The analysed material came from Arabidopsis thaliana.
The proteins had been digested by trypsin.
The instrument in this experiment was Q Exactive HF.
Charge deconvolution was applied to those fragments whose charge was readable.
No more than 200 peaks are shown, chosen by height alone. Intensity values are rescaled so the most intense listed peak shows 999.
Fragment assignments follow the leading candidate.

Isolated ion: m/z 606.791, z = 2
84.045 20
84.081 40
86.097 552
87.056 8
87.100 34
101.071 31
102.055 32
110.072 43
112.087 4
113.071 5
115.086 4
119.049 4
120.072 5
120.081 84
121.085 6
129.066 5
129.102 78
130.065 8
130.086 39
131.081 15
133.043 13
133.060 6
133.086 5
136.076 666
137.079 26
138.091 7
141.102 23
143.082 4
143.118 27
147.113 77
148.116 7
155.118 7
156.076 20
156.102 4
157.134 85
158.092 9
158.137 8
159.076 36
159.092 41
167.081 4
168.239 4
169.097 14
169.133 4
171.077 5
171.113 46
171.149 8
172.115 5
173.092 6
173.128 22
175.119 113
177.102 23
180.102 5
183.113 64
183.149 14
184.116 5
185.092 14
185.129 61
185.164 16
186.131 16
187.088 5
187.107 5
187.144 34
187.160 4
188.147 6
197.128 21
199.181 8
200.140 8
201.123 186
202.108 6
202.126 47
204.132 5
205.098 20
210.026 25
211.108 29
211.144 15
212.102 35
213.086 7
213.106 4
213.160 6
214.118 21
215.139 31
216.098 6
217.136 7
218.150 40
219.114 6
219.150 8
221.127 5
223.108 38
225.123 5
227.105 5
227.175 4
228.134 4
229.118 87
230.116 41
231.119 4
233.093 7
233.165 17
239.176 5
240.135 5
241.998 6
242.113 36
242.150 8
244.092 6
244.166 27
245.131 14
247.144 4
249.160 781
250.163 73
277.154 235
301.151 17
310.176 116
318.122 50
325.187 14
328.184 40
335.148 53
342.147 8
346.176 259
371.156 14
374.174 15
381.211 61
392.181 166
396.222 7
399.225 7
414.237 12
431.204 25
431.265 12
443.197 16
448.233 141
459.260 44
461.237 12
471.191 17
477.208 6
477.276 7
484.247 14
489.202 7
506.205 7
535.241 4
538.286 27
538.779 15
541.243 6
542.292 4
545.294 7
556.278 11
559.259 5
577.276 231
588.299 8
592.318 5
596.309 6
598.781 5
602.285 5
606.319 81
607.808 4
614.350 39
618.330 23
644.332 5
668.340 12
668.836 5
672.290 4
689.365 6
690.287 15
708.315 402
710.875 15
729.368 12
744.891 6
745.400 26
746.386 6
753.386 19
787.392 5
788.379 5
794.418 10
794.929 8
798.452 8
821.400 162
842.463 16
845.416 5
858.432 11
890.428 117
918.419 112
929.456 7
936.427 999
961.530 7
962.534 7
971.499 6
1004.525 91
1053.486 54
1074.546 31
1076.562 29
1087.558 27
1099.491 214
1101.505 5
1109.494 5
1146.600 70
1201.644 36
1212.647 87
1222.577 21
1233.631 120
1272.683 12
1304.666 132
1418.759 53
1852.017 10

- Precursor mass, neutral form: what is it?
  1211.567 Da, which is the difference m/z − 1.00728 multiplied by 2.

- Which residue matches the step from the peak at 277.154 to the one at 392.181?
  They sit 115.027 apart, and that matches serine (S) with formylation (residue mass 115.027).

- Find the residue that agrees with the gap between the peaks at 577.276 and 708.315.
  That is a gap of 131.039, so it matches methionine (M) (residue mass 131.040).

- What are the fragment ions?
  E-H2O immonium	84.05
L/I immonium	86.10
L/I immonium iso1	87.10
E immonium	102.06
R-NH3 immonium	112.09
C(cam) immonium	133.04
Y immonium	136.08
Y immonium iso1	137.08
y1-NH3+	158.09
y1+	175.12
int S[Formyl]I-CO	201.12
int S[Formyl]I-CO iso1	202.13
int S[Formyl]I-H2O	211.11
int IM-CO	217.14
int S[Formyl]I	229.12
int IM	245.13
a2+	249.16
a2+ iso1	250.16
b2+	277.15
y2-NH3+	318.12
y2+	335.15
b3-H2O+	374.17
b3+	392.18
y3-NH3+	431.20
y3+	448.23
int S[Formyl]IME	489.20
y8-H2O++	541.24
y4+	577.28
y5+	708.32
y6+	821.40
y7-H2O+	918.42
y7+	936.43
y8+	1099.49

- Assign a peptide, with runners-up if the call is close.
  1. LYS[Formyl]IMEIC[Carbamidomethyl]R | very likely

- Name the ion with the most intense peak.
  The peak at m/z 936.427 is the ion y7+, which here means the last 7 residues (SIMEICR), charge 1+.